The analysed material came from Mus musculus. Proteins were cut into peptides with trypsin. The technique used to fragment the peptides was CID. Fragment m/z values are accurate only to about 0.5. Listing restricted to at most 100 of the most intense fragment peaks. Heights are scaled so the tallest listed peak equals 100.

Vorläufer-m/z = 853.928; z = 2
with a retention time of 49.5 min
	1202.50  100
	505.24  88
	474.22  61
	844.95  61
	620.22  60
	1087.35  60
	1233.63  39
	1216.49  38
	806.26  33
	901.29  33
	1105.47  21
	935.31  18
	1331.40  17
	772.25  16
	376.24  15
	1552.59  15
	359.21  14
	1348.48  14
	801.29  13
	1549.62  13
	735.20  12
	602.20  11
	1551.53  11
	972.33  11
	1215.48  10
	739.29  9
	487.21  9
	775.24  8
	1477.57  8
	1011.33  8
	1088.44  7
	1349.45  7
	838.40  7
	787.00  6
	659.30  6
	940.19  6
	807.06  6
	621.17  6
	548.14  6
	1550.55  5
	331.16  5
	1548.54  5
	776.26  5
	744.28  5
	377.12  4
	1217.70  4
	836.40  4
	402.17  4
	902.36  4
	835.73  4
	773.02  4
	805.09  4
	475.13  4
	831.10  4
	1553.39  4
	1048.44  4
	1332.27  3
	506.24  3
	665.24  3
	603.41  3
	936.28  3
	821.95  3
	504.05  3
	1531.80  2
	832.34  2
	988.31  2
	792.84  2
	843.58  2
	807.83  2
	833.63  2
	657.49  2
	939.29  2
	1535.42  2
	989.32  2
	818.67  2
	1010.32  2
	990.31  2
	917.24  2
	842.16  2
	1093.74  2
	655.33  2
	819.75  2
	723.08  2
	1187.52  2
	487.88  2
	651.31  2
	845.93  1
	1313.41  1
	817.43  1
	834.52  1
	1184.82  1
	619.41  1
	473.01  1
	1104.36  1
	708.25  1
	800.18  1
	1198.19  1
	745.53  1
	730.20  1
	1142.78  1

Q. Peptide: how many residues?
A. A total of 11 residues.

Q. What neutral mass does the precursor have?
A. With 1.00728 as the proton mass, (m/z − 1.00728) × 2 = 1705.841 Da.

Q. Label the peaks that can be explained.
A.
| m/z | ion |
|---|---|
| 376.24 | y1 +K(tmt) |
| 505.24 | y2 +E |
| 620.22 | y3 +D |
| 735.20 | y4 +D |
| 806.26 | y5 +A |
| 935.31 | y6 +E |
| 1048.44 | y7 +L |
| 1105.47 | y8 +G |
| 1233.63 | y9 +Q |
| 1348.48 | y10 +D |
| 474.22 | b2 +(tmt)-ED |
| 602.20 | b3 +Q |
| 659.30 | b4 +G |
| 772.25 | b5 +L |
| 901.29 | b6 +E |
| 972.33 | b7 +A |
| 1087.35 | b8 +D |
| 1202.50 | b9 +D |
| 1331.40 | b10 +E |
| 487.21 | y2-H2O |
| 1215.48 | y9-H2O |
| 1216.49 | y9-NH3 |
| 1313.41 | b10-H2O |
| 331.16 | a1 |
| 744.28 | a5 |
| 359.21 | b1 or y1-NH3 |
| 844.95 | p-H2O^2 |
| 377.12 | y1 iso1 |
| 475.13 | b2 iso1 |
| 506.24 | y2 iso1 |
| 621.17 | y3 iso1 |
| 807.06 | y5 iso1 |
| 902.36 | b6 iso1 |
| 936.28 | y6 iso1 |
| 1332.27 | b10 iso1 |
| 1349.45 | y10 iso1 |

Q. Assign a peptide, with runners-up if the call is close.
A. (tmt)-EDQGLEADDEK(tmt) (secure, 99%)

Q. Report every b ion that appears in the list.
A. b2, b3, b4, b5, b6, b7, b8, b9 and b10.

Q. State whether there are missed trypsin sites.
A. No missed sites.

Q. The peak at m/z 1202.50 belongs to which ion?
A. m/z 1202.50 corresponds to b9, i.e. the first 9 residues (EDQGLEADD), charge 1+.

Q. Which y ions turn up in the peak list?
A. y1, y2, y3, y4, y5, y6, y7, y8, y9 and y10.